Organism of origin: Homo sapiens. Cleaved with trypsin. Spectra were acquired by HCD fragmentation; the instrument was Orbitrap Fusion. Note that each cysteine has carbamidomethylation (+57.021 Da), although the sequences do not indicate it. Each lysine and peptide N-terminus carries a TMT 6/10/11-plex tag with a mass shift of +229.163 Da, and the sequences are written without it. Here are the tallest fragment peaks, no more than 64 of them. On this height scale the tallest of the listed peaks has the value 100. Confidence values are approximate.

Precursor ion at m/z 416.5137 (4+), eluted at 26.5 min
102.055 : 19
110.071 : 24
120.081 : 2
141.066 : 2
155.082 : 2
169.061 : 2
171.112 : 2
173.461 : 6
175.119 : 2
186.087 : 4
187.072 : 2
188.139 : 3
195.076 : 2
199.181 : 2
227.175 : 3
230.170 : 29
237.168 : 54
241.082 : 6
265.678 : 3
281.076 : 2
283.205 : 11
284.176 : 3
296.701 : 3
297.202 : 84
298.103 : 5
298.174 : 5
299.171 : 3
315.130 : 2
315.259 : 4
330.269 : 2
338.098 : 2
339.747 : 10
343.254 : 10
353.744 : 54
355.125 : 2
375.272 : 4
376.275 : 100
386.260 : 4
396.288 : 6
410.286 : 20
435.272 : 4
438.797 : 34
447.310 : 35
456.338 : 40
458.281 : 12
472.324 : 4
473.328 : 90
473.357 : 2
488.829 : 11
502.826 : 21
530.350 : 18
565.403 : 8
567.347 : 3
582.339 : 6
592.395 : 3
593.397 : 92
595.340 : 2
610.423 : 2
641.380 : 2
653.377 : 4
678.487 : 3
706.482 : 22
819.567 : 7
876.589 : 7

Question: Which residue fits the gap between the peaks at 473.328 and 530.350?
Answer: The gap comes to 57.022. The residue that fits is glycine (G), residue mass 57.021.

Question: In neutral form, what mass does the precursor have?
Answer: 1662.026 Da, which is the difference m/z − 1.00728 multiplied by 4.

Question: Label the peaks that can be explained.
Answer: 376.275 [y1], 473.328 [y2], 237.168 [y2 2+], 530.350 [y3], 265.678 [y3 2+], 343.254 [b1], 456.338 [b2], 593.397 [b3], 297.202 [b3 2+], 706.482 [b4], 353.744 [b4 2+], 819.567 [b5], 410.286 [b5 2+], 876.589 [b6], 438.797 [b6 2+], 502.826 [b7 2+], 567.347 [b8 2+], 641.380 [y4-H2O], 315.259 [a1], 565.403 [a3], 678.487 [a4], 155.082 [GP internal], 169.061 [EG-H2O internal], 171.112 [LG internal], 186.087 [GQ internal], 187.072 [EG internal], 199.181 [LL-CO internal], 227.175 [LL internal], 299.171 [LGQ internal], 315.130 [GQE internal], 102.055 [imm. E], 110.071 [imm. H], 230.170 [intact tag]

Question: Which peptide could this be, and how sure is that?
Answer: ILHLLGQEGPK
Match probability: 99%
Next best: none close
Another precursor seems to contribute: LDHAFLFR, 3+, precursor 416.58. Ions: 175.119 [y1], 435.272 [y3], 458.281 [b2], 582.339 [y4], 595.340 [b3], 653.377 [y5]